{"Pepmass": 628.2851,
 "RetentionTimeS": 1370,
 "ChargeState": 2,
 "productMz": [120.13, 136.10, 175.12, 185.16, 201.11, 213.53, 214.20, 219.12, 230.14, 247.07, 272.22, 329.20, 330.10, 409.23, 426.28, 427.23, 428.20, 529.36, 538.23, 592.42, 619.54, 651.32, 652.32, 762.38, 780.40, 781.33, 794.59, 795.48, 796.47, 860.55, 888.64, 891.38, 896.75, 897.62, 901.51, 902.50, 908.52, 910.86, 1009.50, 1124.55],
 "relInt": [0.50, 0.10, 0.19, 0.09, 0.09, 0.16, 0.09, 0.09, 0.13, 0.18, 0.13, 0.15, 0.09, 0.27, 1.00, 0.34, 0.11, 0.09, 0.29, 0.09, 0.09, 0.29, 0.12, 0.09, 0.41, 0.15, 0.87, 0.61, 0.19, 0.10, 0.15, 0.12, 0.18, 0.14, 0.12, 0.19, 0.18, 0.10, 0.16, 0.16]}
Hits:
- MDTQEIEFSR - 0.99
Mods: none; Elemental formula: C52H82N14O20S; Precursor error: +0.5 ppm; Matched intensity: 38%; Bonds covered: 8 of 9; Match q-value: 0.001; Protein: Receptor-type tyrosine-protein phosphatase beta (Ptprb, B2RU80); Protein positions: 1393-1402; Order not fixed by the main ion series: F8-S9
Assigned peaks: imm. F = 120.13 | y1 = 175.12 | a2 = 219.12 | b2 = 247.07 | y3 = 409.23 | y4 = 538.23 | prec-H2O++ = 619.54 | y5 = 651.32 | y5 M+1 = 652.32 | y6-H2O = 762.38 | y6 = 780.40 | y6 M+1 = 781.33 | y7-NH3 = 891.38 | y7 = 908.52 | y8 = 1009.50 | y9 = 1124.55

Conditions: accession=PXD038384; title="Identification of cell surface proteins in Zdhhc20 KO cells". This sample is of Mus musculus origin. Sample details: material: pancreatic cancer cells; genotype: wild type (parental); extract: cell surface biotinylation enrichment. Proteolytic enzyme: trypsin. Which instrument and fragmentation? Orbitrap Fusion Lumos and HCD. Expect fragment mass errors of up to 0.5 m/z.